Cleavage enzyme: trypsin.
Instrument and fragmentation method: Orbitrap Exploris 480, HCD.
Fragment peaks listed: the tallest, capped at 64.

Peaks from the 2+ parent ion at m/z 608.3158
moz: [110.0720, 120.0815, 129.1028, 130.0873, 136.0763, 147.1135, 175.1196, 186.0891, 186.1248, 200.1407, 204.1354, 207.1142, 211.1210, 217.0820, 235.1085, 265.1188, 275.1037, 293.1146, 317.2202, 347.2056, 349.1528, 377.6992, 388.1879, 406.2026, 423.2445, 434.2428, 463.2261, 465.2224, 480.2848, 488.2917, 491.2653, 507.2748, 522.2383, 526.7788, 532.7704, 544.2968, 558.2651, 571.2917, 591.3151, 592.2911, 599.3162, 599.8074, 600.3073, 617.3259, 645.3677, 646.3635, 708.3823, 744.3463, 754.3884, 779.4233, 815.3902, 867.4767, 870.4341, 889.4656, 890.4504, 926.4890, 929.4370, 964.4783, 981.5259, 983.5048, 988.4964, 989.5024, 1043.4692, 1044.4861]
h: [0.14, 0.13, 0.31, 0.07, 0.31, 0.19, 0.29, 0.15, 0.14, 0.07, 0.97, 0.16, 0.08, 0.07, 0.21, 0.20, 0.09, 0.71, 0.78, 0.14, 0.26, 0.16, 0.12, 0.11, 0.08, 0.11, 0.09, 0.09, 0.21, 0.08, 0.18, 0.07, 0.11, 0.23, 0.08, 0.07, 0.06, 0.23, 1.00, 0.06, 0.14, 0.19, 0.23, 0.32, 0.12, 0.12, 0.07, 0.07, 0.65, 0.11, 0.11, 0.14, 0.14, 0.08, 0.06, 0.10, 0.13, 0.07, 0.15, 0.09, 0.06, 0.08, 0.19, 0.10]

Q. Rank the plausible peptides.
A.
1. YANLHEEIAR (prob. 0.99)

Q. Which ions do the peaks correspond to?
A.
110.0720 → immonium H
136.0763 → immonium Y
175.1196 → y1
207.1142 → a2
235.1085 → b2
349.1528 → b3
377.6992 → y6++
434.2428 → y7++
488.2917 → y4
491.2653 → y8++
526.7788 → y9++
599.3162 → y5-H2O
599.8074 → precursor-NH3++
600.3073 → y5-NH3
617.3259 → y5
754.3884 → y6
867.4767 → y7
964.4783 → y8-NH3
981.5259 → y8